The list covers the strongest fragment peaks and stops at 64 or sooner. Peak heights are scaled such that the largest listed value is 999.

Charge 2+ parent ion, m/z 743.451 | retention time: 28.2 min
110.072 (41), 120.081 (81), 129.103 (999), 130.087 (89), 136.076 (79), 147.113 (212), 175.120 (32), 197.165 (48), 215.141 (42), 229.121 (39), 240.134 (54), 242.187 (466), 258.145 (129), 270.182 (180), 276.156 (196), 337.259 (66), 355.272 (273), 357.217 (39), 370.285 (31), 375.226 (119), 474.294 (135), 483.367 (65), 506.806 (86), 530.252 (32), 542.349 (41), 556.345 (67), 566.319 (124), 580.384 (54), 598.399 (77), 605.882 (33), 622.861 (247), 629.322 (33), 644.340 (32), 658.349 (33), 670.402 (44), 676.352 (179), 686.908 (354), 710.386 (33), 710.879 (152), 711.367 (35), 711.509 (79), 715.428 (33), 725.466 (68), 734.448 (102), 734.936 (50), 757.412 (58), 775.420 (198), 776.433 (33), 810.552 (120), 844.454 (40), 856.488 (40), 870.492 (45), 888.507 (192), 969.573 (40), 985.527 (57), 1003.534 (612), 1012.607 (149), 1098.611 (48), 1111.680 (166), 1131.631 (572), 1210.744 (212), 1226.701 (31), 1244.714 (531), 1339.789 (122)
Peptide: IKIKDIVSDVVEK
Probability correct: 0.99
Formula: C67H120N16O21
Cleavages seen: 11 of 12
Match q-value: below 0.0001
Fragment annotation: y1 +K (147.113), y2 +E (276.156), y3 +V (375.226), y4 +V (474.294), y6 +SD (676.352), y7 +V (775.420), y8 +I (888.507), y9 +D (1003.534), y10 +K (1131.631), y10(2+) (566.319), y11 +I (1244.714), y11(2+) (622.861), y12(2+) +K (686.908), b2 +IK (242.187), b3 +I (355.272), b4 +K (483.367), b5 +D (598.399), b7 +IV (810.552), b9 +SD (1012.607), b9(2+) (506.806), b10 +V (1111.680), b10(2+) (556.345), b11 +V (1210.744), b11(2+) (605.882), b12 +E (1339.789), b12(2+) (670.402), y1-H2O (129.103), y1-NH3 (130.087), y2-H2O (258.145), y3-H2O (357.217), y6-H2O (658.349), y7-H2O (757.412), y8-H2O (870.492), y9-H2O (985.527), y11-H2O (1226.701), b3-H2O (337.259), b5-H2O (580.384), prec-H2O(2+) (734.448), prec-NH3(2+) (734.936), internal-DI (229.121), internal-KIK (370.285)

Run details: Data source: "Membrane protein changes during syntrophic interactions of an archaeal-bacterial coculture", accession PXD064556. Organisms in this study: Nitratidesulfovibrio vulgaris str. Hildenborough and Methanococcus maripaludis S2. Conditions of this sample: treatment: monoculture; material: whole cells; medium: CCMA medium, anaerobic, 37 °C; time: stationary phase. The peptides result from digestion with trypsin. Peptides were fragmented with HCD and the spectra were recorded on Orbitrap Exploris 480.